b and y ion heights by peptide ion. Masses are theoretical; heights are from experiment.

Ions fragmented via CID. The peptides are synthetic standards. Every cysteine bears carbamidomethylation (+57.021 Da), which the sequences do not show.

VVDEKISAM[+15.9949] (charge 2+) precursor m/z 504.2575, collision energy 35
166.053	17	y1
199.144	24	b2
237.090	22	y2
314.171	4	b3
324.122	4	y3
386.216	4	b7++
405.189	2	y7++
421.735	4	b8++
437.206	4	y4
443.214	3	b4
454.723	5	y8++
565.301	6	y5
571.309	2	b5
684.393	4	b6
694.344	8	y6
771.425	20	b7
809.371	100	y7
842.462	17	b8
908.439	2	y8

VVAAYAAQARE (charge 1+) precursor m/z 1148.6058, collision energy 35
341.218	4	b4
375.199	4	y3
503.257	4	y4
504.282	10	b5
574.294	5	y5
575.319	16	b6
645.331	6	y6
646.356	15	b7
774.414	7	b8
808.395	7	y7
845.452	18	b9
879.432	9	y8
950.469	9	y9
1001.553	100	b10
1049.537	2	y10

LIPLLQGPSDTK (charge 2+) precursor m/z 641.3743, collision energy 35
227.175	1	b2
248.160	1	y2
528.290	100	y10++
547.272	2	y5
550.396	4	b5
584.832	2	y11++
604.294	5	y6
678.455	3	b6
732.352	2	y7
735.476	1	b7
845.436	1	y8
1055.573	9	y10

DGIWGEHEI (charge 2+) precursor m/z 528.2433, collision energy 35
286.140	24	b3
385.677	11	y6++
398.203	7	y3
442.219	12	y7++
462.696	6	b8++
470.730	4	y8++
472.219	24	b4
584.267	49	y5
658.283	3	b6
770.347	100	y6
795.342	1	b7
883.431	1	y7
924.385	4	b8

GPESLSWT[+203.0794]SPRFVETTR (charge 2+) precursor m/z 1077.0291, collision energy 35
377.214	14	y3
484.240	1	b5
503.277	1	y8++
506.257	3	y4
546.793	1	y9++
571.272	2	b6
605.325	4	y5
698.857	2	y10++
752.394	12	y6
757.352	2	b7
791.897	6	y11++
835.413	8	y12++
891.955	3	y13++
935.471	100	y14++
939.449	3	b15++
989.973	5	b16++
999.992	24	y15++
1005.548	9	y8
1048.518	5	y16++
1092.580	5	y9
1396.707	3	y10
1401.664	7	b11
1548.733	2	b12
1647.801	4	b13
1669.818	1	y12
1776.844	22	b14
1877.892	1	b15
1978.939	5	b16

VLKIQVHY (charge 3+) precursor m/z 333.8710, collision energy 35
182.081	14	y1
213.160	6	b2
319.140	3	y2
394.227	63	y6++
409.766	10	b7++
418.208	2	y3
450.769	100	y7++
659.351	3	y5

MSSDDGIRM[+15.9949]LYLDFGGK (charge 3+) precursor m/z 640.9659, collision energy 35
219.080	4	b2
261.156	1	y3
408.224	14	y4
421.139	2	b4
505.208	3	b9++
523.251	4	y5
536.166	3	b5
561.750	12	b10++
608.313	9	y10++
636.335	2	y6
664.855	2	y11++
693.366	16	y12++
699.823	1	b12++
706.271	1	b7
750.879	10	y13++
757.337	5	b13++
799.398	9	y7
808.393	10	y14++
830.871	2	b14++
851.909	81	y15++
887.892	2	b16++
895.425	100	y16++
912.483	1	y8

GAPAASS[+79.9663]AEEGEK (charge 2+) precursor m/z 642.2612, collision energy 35
297.156	2	b4
333.177	3	y3
368.193	6	b5
455.225	2	b6
462.219	3	y4
529.706	11	y10++
578.232	100	y11++
591.262	3	y5
662.299	2	y6
822.303	1	b9
829.298	3	y7
916.330	7	y8
951.346	1	b10
987.367	4	y9
1058.404	1	y10
1137.410	2	b12

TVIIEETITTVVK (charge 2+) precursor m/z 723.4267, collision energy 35
246.181	17	y2
314.207	32	b3
345.250	15	y3
381.242	2	y7++
427.292	21	b4
445.763	4	y8++
446.297	72	y4
510.285	9	y9++
547.345	57	y5
556.334	21	b5
566.827	4	y10++
623.369	87	y11++
660.429	40	y6
672.903	8	y12++
685.377	21	b6
761.477	45	y7
786.424	15	b7
890.519	53	y8
899.508	21	b8
1000.556	34	b9
1019.562	100	y9
1101.604	4	b10
1132.646	81	y10
1200.672	13	b11
1245.730	62	y11
1299.741	47	b12

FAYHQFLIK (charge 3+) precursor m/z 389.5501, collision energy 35
147.113	9	y1
187.144	3	y3++
219.113	10	b2
260.197	6	y2
260.678	11	y4++
324.708	5	y5++
373.281	12	y3
382.176	4	b3
393.237	4	y6++
454.227	3	b7++
474.769	100	y7++
510.287	35	y8++
510.769	27	b8++
519.235	5	b4
520.349	7	y4
647.294	2	b5
648.408	5	y5

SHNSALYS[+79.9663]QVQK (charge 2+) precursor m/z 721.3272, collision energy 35
225.098	45	b2
275.171	11	y2
305.651	1	b6++
339.141	21	b3
374.240	10	y3
387.182	7	b7++
426.173	22	b4
470.682	3	b8++
473.226	4	y7++
497.210	31	b5
502.298	8	y4
508.744	7	y8++
534.711	8	b9++
552.260	4	y9++
584.245	10	b10++
609.282	6	y10++
610.294	43	b6
648.274	6	b11++
669.297	13	y5
677.811	31	y11++
773.358	2	b7
832.360	71	y6
940.356	6	b8
945.444	85	y7
1016.481	45	y8
1068.415	17	b9
1103.513	61	y9
1167.483	31	b10
1217.556	100	y10
1295.542	18	b11

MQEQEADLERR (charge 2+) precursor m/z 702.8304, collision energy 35
260.106	8	b2
331.220	19	y2
380.209	2	y6++
389.149	7	b3
460.263	1	y3
508.760	13	y8++
517.208	7	b4
573.347	100	y4
637.310	2	y10++
646.250	14	b5
688.374	7	y5
717.287	5	b6
759.411	12	y6
832.314	24	b7
888.453	3	y7
945.398	3	b8
1074.441	9	b9
1145.555	1	y9
1230.542	15	b10

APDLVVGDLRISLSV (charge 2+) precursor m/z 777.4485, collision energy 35
284.124	11	b3
318.202	5	y3
394.255	8	y7++
397.208	14	b4
405.234	5	y4
480.280	3	y9++
496.277	38	b5
518.318	12	y5
575.335	12	b11++
579.348	3	y11++
595.345	38	b6
618.851	17	b12++
635.890	3	y12++
652.366	14	b7
674.420	35	y6
675.393	48	b13++
693.404	5	y13++
718.909	100	b14++
741.930	20	y14++
767.393	43	b8
787.504	40	y7
880.477	9	b9
902.531	23	y8
959.552	86	y9
1036.579	23	b10
1058.620	100	y10
1149.663	18	b11
1157.689	23	y11
1236.695	22	b12
1270.773	5	y12
1349.779	18	b13
1436.811	2	b14